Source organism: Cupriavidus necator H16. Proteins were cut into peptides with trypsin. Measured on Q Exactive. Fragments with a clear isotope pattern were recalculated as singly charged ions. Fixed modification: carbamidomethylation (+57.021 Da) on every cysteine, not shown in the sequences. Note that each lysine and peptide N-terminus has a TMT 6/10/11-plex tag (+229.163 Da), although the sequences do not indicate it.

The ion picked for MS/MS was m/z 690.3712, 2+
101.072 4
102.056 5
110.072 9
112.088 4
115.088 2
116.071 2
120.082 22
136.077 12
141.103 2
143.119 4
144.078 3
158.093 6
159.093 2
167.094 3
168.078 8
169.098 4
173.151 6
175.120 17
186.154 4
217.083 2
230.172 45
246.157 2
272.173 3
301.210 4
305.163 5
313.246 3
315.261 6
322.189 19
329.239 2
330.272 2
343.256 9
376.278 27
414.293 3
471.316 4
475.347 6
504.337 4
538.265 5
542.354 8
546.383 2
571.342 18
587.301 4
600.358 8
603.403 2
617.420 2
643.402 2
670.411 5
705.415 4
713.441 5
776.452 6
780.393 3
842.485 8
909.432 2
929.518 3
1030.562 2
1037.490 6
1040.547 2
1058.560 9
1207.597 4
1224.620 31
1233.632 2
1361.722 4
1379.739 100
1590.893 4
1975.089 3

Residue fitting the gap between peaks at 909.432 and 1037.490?
The distance between the peaks is 128.058, which fits the residue mass of glutamine (Q), 128.059.

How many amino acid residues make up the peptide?
It contains 9 residues.

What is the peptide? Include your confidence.
IQELESEFR (99%)

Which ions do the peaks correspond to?
101.072 [imm(Q)]; 102.056 [imm(E)]; 112.088 [imm(R-NH3)]; 120.082 [imm(F)]; 158.093 [y1-NH3]; 175.120 [y1]; 230.172 [cleaved tag]; 305.163 [y2-NH3]; 315.261 [a1]; 322.189 [y2]; 343.256 [b1]; 471.316 [b2]; 538.265 [y4]; 600.358 [b3]; 713.441 [b4]; 780.393 [y6]; 842.485 [b5]; 909.432 [y7]; 929.518 [b6]; 1030.562 [a7]; 1037.490 [y8]; 1040.547 [b7-H2O]; 1058.560 [b7]; 1379.739 [precursor]